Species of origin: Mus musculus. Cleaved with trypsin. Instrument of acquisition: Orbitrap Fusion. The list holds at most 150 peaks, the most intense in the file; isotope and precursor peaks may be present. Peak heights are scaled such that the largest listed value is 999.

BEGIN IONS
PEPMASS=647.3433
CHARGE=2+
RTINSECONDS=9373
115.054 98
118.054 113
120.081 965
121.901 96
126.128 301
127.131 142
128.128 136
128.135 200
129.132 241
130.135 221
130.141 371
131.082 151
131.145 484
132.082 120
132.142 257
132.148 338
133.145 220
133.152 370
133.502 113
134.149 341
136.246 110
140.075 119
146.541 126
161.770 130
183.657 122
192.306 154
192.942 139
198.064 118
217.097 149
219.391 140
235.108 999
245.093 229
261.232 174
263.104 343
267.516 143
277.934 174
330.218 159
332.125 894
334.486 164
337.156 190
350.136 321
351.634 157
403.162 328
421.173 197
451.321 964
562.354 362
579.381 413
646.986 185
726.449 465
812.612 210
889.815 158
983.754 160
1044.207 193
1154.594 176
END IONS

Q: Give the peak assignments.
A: 451.321 (y1), 579.381 (y2), 726.449 (y3), 263.104 (b2), 350.136 (b3), 421.173 (b4), 562.354 (y2-NH3), 245.093 (b2-H2O), 332.125 (b3-H2O), 403.162 (b4-H2O), 235.108 (a2), 120.081 (F immonium), 126.128 (tag reporter), 127.131 (tag reporter), 128.128 (tag reporter), 128.135 (tag reporter), 129.132 (tag reporter), 130.135 (tag reporter), 130.141 (tag reporter), 131.145 (tag reporter), 132.142 (tag reporter), 132.148 (tag reporter), 133.145 (tag reporter), 133.152 (tag reporter), 134.149 (tag reporter)

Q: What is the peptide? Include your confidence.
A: DFSAFFQK[+304.2071], 0.99

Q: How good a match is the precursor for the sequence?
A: Theoretical m/z 647.3436; mass error -0.4 ppm.